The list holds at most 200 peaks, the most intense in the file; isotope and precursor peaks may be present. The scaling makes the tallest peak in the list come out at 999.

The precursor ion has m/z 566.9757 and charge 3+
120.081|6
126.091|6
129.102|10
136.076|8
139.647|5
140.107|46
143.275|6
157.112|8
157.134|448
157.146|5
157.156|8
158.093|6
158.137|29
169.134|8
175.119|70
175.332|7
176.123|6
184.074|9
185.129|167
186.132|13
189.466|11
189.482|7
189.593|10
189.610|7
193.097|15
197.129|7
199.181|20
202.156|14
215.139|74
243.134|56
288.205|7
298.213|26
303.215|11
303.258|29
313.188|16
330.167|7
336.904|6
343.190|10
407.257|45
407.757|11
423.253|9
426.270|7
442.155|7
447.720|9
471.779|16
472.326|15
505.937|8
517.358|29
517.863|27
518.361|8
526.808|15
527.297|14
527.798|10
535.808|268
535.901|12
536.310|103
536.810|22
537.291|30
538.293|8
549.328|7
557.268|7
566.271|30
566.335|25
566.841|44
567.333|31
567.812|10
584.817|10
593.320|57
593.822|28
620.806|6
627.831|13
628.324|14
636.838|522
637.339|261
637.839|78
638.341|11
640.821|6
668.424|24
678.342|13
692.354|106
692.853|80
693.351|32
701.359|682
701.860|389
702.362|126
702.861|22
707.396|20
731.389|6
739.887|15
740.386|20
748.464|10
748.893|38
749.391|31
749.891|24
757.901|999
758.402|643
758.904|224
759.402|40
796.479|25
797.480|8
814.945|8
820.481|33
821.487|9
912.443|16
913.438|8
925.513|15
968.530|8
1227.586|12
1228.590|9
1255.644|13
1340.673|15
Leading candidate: AIIESDQEQGRK[+56.0262]LR
Match probability: 90%
PTMs: propionylation on K12
Elemental formula: C71H123N23O25
Calculated mass: 1697.9060 Da
Bonds covered: 10 of 13
Protein: Secernin-1 (SCRN1, Q12765)
Location: 356-369
Organism: Homo sapiens
Neutral mass: 1697.905 Da
Matched peaks: 175.119 (y1), 288.205 (y2), 472.326 (y3), 407.257 (y6++), 471.779 (y7++), 535.808 (y8++), 593.320 (y9++), 636.838 (y10++), 701.359 (y11++), 757.901 (y12++), 185.129 (b2), 298.213 (b3), 158.093 (y1-NH3), 668.424 (y5-NH3), 796.479 (y6-NH3), 526.808 (y8-H2O++), 527.297 (y8-NH3++), 1255.644 (y10-NH3), 627.831 (y10-H2O++), 628.324 (y10-NH3++), 692.354 (y11-H2O++), 748.893 (y12-H2O++), 157.134 (a2), 215.139 (internal-IE-CO), 243.134 (internal-IE), 330.167 (internal-IES), 176.123 (y1 M+1), 186.132 (b2 M+1), 407.757 (y6++ M+1), 527.798 (y8-NH3++ M+1), 536.310 (y8++ M+1), 536.810 (y8++ M+2), 593.822 (y9++ M+1), 637.339 (y10++ M+1), 637.839 (y10++ M+2), 638.341 (y10++ M+3), 692.853 (y11-H2O++ M+1), 693.351 (y11-H2O++ M+2), 701.860 (y11++ M+1), 702.362 (y11++ M+2), 702.861 (y11++ M+3), 749.391 (y12-H2O++ M+1), 749.891 (y12-H2O++ M+2), 758.402 (y12++ M+1), 758.904 (y12++ M+2), 759.402 (y12++ M+3), 797.480 (y6-NH3 M+1)

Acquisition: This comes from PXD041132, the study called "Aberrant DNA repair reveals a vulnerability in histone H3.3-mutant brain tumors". Origin (species): Homo sapiens. The peptides come from proteins digested with trypsin. Fragmentation: HCD; instrument: Q Exactive HF.